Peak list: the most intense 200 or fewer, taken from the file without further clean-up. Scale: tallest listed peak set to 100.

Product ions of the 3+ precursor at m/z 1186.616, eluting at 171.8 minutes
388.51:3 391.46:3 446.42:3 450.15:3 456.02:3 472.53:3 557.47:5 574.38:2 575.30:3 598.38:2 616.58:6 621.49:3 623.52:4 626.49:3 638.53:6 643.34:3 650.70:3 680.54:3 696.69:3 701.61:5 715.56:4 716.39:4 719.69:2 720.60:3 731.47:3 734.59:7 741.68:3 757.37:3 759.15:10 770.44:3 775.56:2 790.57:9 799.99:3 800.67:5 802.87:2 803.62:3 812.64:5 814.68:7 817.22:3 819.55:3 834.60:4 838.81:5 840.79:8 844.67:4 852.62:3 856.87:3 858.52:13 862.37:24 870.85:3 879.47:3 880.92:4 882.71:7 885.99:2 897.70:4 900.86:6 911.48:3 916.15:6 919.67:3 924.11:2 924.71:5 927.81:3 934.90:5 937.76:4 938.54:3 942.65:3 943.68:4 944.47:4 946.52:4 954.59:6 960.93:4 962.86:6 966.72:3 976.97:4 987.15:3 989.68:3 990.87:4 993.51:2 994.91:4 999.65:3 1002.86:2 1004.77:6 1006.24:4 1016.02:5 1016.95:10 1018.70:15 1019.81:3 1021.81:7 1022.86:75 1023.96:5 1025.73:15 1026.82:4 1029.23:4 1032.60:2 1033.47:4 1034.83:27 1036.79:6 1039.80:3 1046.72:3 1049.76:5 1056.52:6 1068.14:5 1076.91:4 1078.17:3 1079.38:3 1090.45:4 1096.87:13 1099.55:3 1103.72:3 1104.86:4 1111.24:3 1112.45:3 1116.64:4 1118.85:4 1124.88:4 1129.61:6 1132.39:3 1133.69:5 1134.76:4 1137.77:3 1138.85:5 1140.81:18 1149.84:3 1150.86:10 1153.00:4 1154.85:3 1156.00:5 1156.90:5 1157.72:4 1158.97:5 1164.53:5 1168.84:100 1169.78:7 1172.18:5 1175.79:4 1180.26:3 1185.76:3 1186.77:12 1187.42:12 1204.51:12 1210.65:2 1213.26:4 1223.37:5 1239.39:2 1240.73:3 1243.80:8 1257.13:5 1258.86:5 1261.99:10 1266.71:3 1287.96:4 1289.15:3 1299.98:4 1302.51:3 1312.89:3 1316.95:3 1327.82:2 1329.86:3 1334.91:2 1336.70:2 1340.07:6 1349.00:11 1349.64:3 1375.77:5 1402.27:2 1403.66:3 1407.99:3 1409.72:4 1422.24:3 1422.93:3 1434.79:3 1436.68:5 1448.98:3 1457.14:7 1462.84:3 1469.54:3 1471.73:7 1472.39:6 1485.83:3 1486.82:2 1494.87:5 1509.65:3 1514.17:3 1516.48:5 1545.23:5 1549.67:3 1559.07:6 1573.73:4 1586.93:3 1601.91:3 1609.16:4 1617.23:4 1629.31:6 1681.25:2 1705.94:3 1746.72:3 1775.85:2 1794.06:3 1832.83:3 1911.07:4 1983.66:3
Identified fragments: 715.56 [y7], 862.37 [y8 +F], 1018.70 [y10 +GV], 1133.69 [y11 +D], 812.64 [b8], 1025.73 [b11 +GGV], 1096.87 [b12 +A], 1422.93 [b15 +TPQ], 1349.00 [b28(2+)], 1168.84 [b24-H2O(2+)], 1204.51 [b25-H2O(2+) or y12], 1261.99 [b26-H2O(2+) or y13], 1019.81 [y10 M+1], 1026.82 [b11 M+1], 1134.76 [y11 M+1]
Assignment: LPVVNFAAGGVATPQDAALMMELGADGVFVGSGIFK[Label:13C(6)15N(2)]
Assignment confidence: probable, 90%
Modified residues: a heavy SILAC label on K36
Chemical formula: C155[13C]6H253N37[15N]2O47S2
Monoisotopic mass: 3556.8189 Da
Cleavages seen: 8 of 35
Protein match: Pyridoxal 5'-phosphate synthase subunit PdxS (pdxS, A6QEH1)
Neutral mass: 3556.826 Da
Stretches of unproven order: L1-A8, G9-V11, T13-Q15, D16-A25, G27-V28, V30-K36

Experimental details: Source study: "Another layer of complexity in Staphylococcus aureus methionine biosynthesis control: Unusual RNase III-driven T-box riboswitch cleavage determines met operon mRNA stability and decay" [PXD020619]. The origin of the sample is Staphylococcus aureus subsp. aureus str. Newman. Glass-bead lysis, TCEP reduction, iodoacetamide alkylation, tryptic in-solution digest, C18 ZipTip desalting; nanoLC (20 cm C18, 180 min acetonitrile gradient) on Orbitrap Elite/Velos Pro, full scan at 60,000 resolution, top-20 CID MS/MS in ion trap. Proteins were proteolysed with trypsin. The fragmentation method was CID. Low-resolution MS/MS; allow 0.5 m/z on fragment masses.